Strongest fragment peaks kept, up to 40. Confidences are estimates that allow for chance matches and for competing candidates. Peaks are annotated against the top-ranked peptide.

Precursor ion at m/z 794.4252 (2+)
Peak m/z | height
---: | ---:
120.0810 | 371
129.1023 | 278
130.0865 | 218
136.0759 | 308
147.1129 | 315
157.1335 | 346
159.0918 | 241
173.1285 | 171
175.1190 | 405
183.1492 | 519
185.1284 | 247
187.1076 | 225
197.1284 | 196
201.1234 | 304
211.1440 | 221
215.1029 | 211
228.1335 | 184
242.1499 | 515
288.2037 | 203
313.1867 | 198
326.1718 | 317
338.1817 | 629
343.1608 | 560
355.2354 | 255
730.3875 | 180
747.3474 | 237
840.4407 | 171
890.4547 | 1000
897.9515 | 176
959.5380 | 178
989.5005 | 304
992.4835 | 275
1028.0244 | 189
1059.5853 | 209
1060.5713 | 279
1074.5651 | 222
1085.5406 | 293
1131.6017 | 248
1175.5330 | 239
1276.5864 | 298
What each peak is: 147.1129 is y(1) | 959.5380 is y(9) | 1074.5651 is y(10) | 215.1029 is b(2) | 129.1023 is y(1)-H2O | 130.0865 is y(1)-NH3 | 201.1234 is y(2)-NH3 | 187.1076 is a(2) | 159.0918 is imm. W
Sequence: VDVSLDGGLTWQVAK (90%)
Formula: C71H114N18O23
Precursor error: +3.4 ppm
Matched intensity: 18%
Bond coverage: 4 of 14
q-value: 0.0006
Precursor neutral mass: 1586.836 Da

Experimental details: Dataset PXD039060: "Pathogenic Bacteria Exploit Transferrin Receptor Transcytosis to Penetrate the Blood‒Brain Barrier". The biological source of the sample is Homo sapiens. Conditions of this sample: strain: HBMEC (human brain microvascular endothelial cells). Cleaved with trypsin. Spectra were acquired by HCD fragmentation; the instrument was Q Exactive HF.